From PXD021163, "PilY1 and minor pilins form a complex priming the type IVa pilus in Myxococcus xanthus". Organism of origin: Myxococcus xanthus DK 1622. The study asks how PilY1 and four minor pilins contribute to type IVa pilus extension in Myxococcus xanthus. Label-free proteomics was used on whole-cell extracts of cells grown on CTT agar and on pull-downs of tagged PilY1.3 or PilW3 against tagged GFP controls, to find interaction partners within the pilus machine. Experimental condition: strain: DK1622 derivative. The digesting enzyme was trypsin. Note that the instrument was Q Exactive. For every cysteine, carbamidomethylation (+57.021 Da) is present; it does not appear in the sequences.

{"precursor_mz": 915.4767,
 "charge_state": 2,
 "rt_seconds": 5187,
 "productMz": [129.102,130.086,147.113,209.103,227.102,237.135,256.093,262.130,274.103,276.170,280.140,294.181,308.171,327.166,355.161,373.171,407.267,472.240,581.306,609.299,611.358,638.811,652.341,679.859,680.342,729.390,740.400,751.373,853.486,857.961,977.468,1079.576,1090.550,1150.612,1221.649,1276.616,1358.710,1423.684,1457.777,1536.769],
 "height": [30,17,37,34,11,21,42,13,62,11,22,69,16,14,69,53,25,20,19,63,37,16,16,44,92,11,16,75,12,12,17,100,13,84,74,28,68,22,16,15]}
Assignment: DGTVVHAAPEIEGFLFK [99%]
Elemental formula: C85H128N20O25
Error: +1.6 ppm
Share of listed intensity explained: 98%
Protein match: Glutamine synthetase (glnA, Q1DDV0)
Position in protein: 155-171
Neutral mass: 1828.939 Da
Residues whose order the peaks leave open: G2-T3, P9-E10
Identified fragments: y1-H2O = 129.102, y1-NH3 = 130.086, y1 = 147.113, internal HA = 209.103, internal PE = 227.102, internal VH = 237.135, b3-H2O = 256.093, b3 = 274.103, y2-H2O = 276.170, internal HAA = 280.140, y2 = 294.181, internal VHA = 308.171, b4-H2O = 355.161, b4 = 373.171, y3 = 407.267, b5 = 472.240, a6 = 581.306, b6 = 609.299, y5 = 611.358, b13++ = 638.811, a7 = 652.341, y12++ = 679.859, b7 = 680.342, y13++ = 729.390, y6 = 740.400, b8 = 751.373, y7 = 853.486, y16++ = 857.961, b10 = 977.468, y9 = 1079.576, b11 = 1090.550, y10 = 1150.612, y11 = 1221.649, b13 = 1276.616, y12 = 1358.710, b14 = 1423.684, y13 = 1457.777, b15 = 1536.769